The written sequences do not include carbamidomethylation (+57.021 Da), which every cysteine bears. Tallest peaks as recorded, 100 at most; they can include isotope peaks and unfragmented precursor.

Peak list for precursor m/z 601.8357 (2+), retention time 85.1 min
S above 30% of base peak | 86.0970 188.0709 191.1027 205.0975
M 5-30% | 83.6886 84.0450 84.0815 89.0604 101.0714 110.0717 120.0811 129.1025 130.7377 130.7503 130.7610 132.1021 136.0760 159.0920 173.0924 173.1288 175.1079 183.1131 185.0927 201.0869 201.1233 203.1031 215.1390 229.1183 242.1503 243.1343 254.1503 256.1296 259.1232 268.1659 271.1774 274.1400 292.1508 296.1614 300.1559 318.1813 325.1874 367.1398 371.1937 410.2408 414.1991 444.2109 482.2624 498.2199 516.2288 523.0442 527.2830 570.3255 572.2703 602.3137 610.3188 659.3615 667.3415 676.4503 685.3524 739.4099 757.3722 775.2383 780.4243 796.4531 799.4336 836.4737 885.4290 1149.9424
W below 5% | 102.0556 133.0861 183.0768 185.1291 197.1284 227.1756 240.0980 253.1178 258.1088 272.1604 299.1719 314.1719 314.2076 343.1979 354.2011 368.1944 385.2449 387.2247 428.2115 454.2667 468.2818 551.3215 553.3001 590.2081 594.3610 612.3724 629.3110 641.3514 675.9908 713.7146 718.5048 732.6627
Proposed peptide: LDAAGVASLLTTA (confidence 99%)
Modifications: none; Calculated mass: 1201.6554 Da; Error: +1.2 ppm; Explained intensity: 34%; Bonds covered: 8 of 12; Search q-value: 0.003; Taxon: Homo sapiens; Precursor neutral mass: 1201.657 Da; Stretches of unproven order: L1-D2, A7-S8, T12-A13
Marked peaks: imm(L/I) at 86.0970; y2 at 191.1027; b2 at 229.1183; b3 at 300.1559; a2 at 201.1233; b8-18 at 667.3415; y3 at 292.1508; b9-18 at 780.4243; b8 at 685.3524; y2-18 at 173.0924; b6 at 527.2830; b4 at 371.1937; y3-18 at 274.1400; DAA internal at 258.1088; a4 at 343.1979; b5 at 428.2115; AAGV internal at 299.1719; a3 at 272.1604; ASLL internal at 385.2449; y4-18 at 387.2247; SLL internal at 314.2076

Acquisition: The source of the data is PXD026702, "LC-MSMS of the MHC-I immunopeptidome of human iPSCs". The specimen is from Homo sapiens. Recorded for this sample: strain: Fibro-iPSC; material: cells; treatment: untreated; extract: MHC class I immunoprecipitation (W6/32). A protease was not used on the sample before the peptides were measured. MS instrument: Q Exactive HF.